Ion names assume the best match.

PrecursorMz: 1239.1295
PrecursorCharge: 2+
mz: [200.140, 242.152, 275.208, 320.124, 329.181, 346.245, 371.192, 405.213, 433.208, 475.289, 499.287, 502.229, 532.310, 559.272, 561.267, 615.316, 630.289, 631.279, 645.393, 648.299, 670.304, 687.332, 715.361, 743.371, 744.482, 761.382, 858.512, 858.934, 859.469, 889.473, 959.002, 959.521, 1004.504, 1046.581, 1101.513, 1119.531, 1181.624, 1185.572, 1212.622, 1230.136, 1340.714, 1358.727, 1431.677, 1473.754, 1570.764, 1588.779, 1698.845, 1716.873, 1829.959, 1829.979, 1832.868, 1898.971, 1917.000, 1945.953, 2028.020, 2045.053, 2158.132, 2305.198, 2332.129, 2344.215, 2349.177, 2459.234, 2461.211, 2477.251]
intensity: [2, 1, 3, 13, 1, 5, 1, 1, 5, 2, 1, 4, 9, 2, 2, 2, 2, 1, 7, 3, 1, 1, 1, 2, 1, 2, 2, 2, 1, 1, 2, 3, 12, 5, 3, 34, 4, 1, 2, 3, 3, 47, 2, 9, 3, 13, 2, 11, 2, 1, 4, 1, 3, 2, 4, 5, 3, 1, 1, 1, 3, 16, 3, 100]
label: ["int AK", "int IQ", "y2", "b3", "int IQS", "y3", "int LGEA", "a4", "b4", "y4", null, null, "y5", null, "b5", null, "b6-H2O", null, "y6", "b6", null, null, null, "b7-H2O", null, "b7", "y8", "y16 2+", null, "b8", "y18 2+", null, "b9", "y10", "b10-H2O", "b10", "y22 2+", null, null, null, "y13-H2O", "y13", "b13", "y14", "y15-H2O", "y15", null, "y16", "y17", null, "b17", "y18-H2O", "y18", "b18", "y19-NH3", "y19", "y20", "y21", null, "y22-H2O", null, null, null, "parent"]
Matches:
1) N[+0.9840]GFIQSLKDDPSQSTNVLGEAKK 0.99
Modified residues: deamidation on N1
Molecular formula: C106H173N29O39
Explained intensity: 87%
Cleavages seen: 17 of 22
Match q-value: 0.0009
Protein: Immunoglobulin G-binding protein A (spa, P38507)
Position in protein: 123-145
Taxon: Staphylococcus aureus

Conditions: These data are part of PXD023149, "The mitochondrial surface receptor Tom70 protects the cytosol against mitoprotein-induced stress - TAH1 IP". The sample originates from Saccharomyces cerevisiae. Experimental condition: material: cell lysate; extract: GFP-Trap immunoprecipitate. Proteolysis was carried out with trypsin. Note that the instrument was Q Exactive HF. Peaks come from MaxQuant's processed lists, in which most multiply charged fragments are given as 1+.